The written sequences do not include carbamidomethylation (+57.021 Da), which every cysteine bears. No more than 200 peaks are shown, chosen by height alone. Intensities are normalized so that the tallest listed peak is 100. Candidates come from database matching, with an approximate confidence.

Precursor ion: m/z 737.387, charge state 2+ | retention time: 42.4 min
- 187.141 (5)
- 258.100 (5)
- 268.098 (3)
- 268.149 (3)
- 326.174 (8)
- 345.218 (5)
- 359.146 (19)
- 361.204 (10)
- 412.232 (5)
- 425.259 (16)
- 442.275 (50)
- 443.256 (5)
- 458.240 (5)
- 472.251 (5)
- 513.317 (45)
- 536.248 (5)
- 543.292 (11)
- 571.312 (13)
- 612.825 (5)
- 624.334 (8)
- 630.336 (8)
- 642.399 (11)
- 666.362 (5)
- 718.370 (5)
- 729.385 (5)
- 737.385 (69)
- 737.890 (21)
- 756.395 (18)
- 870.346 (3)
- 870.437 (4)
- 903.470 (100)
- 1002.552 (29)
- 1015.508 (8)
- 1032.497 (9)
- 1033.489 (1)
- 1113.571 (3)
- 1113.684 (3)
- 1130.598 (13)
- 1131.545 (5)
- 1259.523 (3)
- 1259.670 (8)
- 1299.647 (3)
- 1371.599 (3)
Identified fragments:
345.22: y3
442.28: y4
513.32: y5
756.40: y7
903.47: y8
1002.55: y9
1130.60: y10
1259.67: y11
630.34: y11++
472.25: b4
571.31: b5
718.37: b6
1032.50: b9
1299.65: b12
425.26: y4-NH3
624.33: y6-H2O
1113.57: y10-NH3
326.17: b3-H2O
1015.51: b9-NH3
187.14: a2
737.39: precursor++
737.89: precursor++ isotope
1033.49: b9 isotope
Possible peptides:
1. LTEQVFNEAPGIR - 99%
Mods: none
Explained intensity: 79%
Bonds covered: 9 of 12
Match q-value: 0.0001
Order taken from the database: L1-T2, N7-E8, G11-I12

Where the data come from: The peptides come from proteins digested with trypsin.